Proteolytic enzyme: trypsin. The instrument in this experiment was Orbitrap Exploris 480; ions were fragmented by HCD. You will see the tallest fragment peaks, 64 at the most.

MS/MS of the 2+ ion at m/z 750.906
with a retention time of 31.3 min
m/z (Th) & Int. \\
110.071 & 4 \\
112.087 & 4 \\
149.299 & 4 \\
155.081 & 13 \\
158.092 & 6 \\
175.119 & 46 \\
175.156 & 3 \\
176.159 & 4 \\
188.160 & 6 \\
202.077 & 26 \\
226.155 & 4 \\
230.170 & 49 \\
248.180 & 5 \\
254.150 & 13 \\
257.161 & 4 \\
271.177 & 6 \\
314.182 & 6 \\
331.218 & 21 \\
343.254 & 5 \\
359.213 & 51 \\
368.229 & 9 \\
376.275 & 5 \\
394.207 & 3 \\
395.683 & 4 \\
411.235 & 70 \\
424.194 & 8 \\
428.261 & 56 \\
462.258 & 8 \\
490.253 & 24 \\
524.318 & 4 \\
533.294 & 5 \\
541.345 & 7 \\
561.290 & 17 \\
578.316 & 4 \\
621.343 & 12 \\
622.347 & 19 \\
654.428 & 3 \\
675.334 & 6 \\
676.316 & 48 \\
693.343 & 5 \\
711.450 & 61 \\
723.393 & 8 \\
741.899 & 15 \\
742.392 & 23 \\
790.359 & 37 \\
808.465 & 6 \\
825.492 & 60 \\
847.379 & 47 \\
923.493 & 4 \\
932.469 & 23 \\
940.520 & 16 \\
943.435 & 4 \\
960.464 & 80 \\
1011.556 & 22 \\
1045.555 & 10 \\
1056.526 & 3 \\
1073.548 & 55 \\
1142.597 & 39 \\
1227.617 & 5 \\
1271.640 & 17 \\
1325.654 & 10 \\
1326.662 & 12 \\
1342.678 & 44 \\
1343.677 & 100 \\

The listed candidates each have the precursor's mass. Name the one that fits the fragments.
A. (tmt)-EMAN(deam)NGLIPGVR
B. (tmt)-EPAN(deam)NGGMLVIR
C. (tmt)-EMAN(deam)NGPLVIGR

A, which is (tmt)-EMAN(deam)NGLIPGVR. Matching the b and y ions to the spectrum gives 18 for A, 4 for B and 13 for C.

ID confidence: high
Fragment ions: 112.087: imm(R-NH3); 155.081: int. PG; 158.092: y(1)-NH3; 175.119: y(1); 230.170: cleaved tag; 254.150: int. PGV; 257.161: y(2)-NH3; 314.182: y(3)-NH3; 331.218: a(1); 359.213: b(1); 411.235: y(4)-NH3; 428.261: y(4); 462.258: a(2); 490.253: b(2); 524.318: y(5)-NH3; 533.294: a(3); 541.345: y(5); 561.290: b(3); 654.428: y(6); 676.316: b(4); 711.450: y(7); 741.899: p-H2O++; 742.392: p-NH3++; 790.359: b(5); 808.465: y(8)-NH3; 825.492: y(8); 847.379: b(6); 923.493: y(9)-NH3; 932.469: a(7); 940.520: y(9); 943.435: b(7)-NH3; 960.464: b(7); 1011.556: y(10); 1045.555: a(8); 1056.526: b(8)-NH3; 1073.548: b(8); 1142.597: y(11); 1227.617: b(10)